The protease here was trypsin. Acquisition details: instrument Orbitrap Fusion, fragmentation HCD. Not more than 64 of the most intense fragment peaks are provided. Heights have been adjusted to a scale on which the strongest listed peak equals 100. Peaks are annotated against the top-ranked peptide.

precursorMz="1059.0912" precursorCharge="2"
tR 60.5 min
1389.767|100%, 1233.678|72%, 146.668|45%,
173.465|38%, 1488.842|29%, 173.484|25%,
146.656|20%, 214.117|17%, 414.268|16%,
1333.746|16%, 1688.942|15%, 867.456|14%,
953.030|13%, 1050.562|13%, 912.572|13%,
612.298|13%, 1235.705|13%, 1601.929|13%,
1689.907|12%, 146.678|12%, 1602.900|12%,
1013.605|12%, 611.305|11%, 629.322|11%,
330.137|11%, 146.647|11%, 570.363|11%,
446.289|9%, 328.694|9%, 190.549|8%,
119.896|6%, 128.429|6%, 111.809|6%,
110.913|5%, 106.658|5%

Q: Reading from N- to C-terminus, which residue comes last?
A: Lysine, K.

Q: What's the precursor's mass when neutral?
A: A neutral mass of 2116.168 Da follows from (m/z − 1.00728) × 2.

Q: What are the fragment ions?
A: y4 (414.268); y5 (570.363); y9 (1013.605); y11 (1233.678); y13 (1389.767); y14 (1488.842); y15 (1601.929); y16 (1688.942); b2 (214.117); b6 (629.322); b6-H2O (611.305); b6-NH3 (612.298); b9-NH3 (867.456); precursor-NH3 2+ (1050.562); internal NNT (330.137)

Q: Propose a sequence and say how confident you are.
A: VNNTSLVGVGYTQTLRPGIK
Estimated confidence: confident

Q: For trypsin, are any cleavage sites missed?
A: No missed cleavages.

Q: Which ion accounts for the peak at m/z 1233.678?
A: The ion y11 gives the peak at m/z 1233.678; it corresponds to the last 11 residues (GYTQTLRPGIK), charge 1+.